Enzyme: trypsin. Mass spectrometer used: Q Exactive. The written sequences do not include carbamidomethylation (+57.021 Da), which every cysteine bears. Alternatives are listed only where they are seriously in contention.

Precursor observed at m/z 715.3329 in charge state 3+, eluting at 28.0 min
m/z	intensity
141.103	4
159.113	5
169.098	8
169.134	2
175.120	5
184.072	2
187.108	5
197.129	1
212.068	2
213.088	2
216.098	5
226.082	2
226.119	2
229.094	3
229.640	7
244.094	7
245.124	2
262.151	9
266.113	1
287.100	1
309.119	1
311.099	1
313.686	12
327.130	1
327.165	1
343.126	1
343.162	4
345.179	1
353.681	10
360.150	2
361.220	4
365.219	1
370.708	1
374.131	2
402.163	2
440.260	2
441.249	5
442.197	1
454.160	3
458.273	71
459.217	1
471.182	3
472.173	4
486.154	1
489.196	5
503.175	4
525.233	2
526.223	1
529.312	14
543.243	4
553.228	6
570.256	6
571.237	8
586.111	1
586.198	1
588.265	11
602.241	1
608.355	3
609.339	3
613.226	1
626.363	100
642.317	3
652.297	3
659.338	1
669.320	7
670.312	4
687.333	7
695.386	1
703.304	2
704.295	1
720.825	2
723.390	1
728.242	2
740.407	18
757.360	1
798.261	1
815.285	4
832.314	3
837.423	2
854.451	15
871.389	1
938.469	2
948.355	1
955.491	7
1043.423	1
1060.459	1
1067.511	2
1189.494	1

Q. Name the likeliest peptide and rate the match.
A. VSGTNEVSDGNETNNPAPVSR, 99%

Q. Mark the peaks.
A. 175.12 -> y(1), 262.15 -> y(2), 361.22 -> y(3), 458.27 -> y(4), 229.64 -> y(4)²⁺, 529.31 -> y(5), 626.36 -> y(6), 313.69 -> y(6)²⁺, 740.41 -> y(7), 370.71 -> y(7)²⁺, 854.45 -> y(8), 955.49 -> y(9), 187.11 -> b(2), 345.18 -> b(4), 459.22 -> b(5), 588.27 -> b(6), 687.33 -> b(7), 1060.46 -> b(11), 1189.49 -> b(12), 245.12 -> y(2)-NH3, 440.26 -> y(4)-H2O, 441.25 -> y(4)-NH3, 608.36 -> y(6)-H2O, 609.34 -> y(6)-NH3, 837.42 -> y(8)-NH3, 938.47 -> y(9)-NH3, 1067.51 -> y(10)-NH3, 720.83 -> y(14)-NH3²⁺, 169.10 -> b(2)-H2O, 226.12 -> b(3)-H2O, 327.17 -> b(4)-H2O, 442.20 -> b(5)-NH3, 570.26 -> b(6)-H2O, 571.24 -> b(6)-NH3, 669.32 -> b(7)-H2O, 670.31 -> b(7)-NH3, 871.39 -> b(9)-H2O, 1043.42 -> b(11)-NH3, 159.11 -> a(2), 659.34 -> a(7), 169.13 -> internal-PV-CO, 197.13 -> internal-PV, 216.10 -> internal-TN, 226.08 -> internal-NE-H2O, 229.09 -> internal-NN, 244.09 -> internal-NE, 287.10 -> internal-DGN, 343.16 -> internal-NEV, 360.15 -> internal-SGTN, 365.22 -> internal-PAPV, 374.13 -> internal-SDGN, 402.16 -> internal-GTNE

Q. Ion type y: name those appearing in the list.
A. y1, y2, y3, y4, y5, y6, y7, y8 and y9.

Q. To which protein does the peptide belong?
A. Biotin-dependent acetyl-/propionyl-coenzyme A carboxylase epsilon subunit (accE5, P96886), residues 63 to 83.